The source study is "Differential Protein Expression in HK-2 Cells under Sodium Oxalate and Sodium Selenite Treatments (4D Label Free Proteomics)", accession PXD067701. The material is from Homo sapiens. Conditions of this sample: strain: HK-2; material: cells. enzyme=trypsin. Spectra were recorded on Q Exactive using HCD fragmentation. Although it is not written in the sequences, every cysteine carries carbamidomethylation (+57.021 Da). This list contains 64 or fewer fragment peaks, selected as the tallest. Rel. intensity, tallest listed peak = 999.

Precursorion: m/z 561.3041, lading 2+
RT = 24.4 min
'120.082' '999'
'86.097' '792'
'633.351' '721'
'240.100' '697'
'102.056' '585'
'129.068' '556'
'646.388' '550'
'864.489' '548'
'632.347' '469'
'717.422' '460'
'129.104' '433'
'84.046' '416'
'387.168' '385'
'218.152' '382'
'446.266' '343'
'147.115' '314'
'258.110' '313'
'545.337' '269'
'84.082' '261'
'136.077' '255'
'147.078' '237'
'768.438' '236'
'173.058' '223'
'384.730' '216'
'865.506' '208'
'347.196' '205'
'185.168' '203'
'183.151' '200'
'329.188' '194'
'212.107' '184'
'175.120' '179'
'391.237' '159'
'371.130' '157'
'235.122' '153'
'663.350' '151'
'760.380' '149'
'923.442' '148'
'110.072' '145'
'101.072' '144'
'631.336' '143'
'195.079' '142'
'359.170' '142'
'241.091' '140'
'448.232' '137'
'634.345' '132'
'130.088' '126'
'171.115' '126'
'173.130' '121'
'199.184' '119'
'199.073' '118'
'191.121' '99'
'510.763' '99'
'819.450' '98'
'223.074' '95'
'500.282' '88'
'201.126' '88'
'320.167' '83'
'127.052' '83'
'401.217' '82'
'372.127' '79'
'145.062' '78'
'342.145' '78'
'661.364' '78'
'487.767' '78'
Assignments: 84.046: Imm-E-H2O, 84.082: Imm-K-NH3, 101.072: Imm-Q, 102.056: a_1, 120.082: Imm-F, 129.104: y_1-H2O, 130.088: y_1-NH3, 147.115: y_1, 201.126: y_2-NH3, 218.152: y_2, 240.100: b_2-H2O, 258.110: b_2, 329.188: y_3-H2O, 347.196: y_3, 387.168: b_3-H2O, 446.266: y_4, 487.767: y_9-H2O²⁺, 545.337: y_5, 646.388: y_6, 717.422: y_7, 864.489: y_8
Possible sequences: {"EQFATVVEAK": "99%"}
PTMs: none | Molecular formula: C50H80N12O17 | Calculated monoisotopic mass: 1120.5764 Da | Precursor mass error: +15.3 ppm | Bonds covered: 8 of 9 | Protein: Very long-chain specific acyl-CoA dehydrogenase, mitochondrial (ACADVL, P49748) | Residues: 541-550 | Species: Homo sapiens | Termini: one end was not made by the enzyme